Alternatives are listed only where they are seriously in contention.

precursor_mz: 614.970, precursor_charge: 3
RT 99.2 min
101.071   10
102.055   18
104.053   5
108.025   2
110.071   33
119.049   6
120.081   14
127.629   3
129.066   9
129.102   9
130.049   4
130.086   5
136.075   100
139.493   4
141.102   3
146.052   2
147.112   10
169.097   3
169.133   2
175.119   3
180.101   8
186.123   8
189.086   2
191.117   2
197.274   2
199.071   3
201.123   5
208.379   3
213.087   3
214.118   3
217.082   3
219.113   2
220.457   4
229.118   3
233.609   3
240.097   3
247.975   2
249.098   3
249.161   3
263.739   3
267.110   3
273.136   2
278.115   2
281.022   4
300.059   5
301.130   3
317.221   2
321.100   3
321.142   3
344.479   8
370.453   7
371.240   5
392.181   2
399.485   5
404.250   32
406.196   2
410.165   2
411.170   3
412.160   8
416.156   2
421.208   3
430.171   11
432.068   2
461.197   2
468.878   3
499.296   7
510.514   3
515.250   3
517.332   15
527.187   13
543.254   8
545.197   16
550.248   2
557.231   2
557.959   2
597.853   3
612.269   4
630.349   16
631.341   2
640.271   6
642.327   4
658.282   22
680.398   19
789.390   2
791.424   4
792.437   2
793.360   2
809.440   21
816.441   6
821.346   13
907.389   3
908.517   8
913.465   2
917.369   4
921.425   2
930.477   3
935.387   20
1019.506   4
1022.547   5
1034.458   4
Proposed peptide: EHYDLYNVEYISGLK - confident, 99%
Formula: C85H123N19O27
Calculated mass: 1841.8836 Da
Intensity explained: 65%
Bonds covered: 12 of 14
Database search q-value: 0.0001
Order not shown by the fragments: E1-H2, G13-L14
Fragment ions: 102.055: a1, 110.071: H immonium, 129.102: y1-H2O, 130.086: y1-NH3, 136.075: Y immonium, 147.112: y1, 186.123: int(NV-CO), 201.123: int(IS), 214.118: int(NV), 229.118: int(DL), 249.098: b2-H2O, 267.110: b2, 273.136: int(HY-CO), 278.115: int(YN), 301.130: int(HY), 317.221: y3, 392.181: int(YDL), 404.250: y4, 406.196: int(EYI), 411.170: b6++, 412.160: b3-H2O, 416.156: int(HYD), 421.208: int(YISG), 430.171: b3, 517.332: y5, 527.187: b4-H2O, 545.197: b4, 640.271: b5-H2O, 658.282: b5, 680.398: y6, 791.424: y7-H2O, 809.440: y7, 821.346: b6, 907.389: a7, 908.517: y8, 917.369: b7-H2O, 935.387: b7, 1022.547: y9, 1034.458: b8
Likely co-fragmented peptide: LM[+15.9949]TEFNYNSVMQVPR (3+, m/z 615.63): 175.119: y1, 371.240: y3, 499.296: y4, 816.441: y7, 930.477: y8

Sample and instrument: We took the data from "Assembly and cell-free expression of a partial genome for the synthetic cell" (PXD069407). Sample details: material: cell-free expression reaction (PURE system); time: 16 h at 37 °C; extract: tryptic digest. The digesting enzyme was trypsin. Spectra from Q Exactive.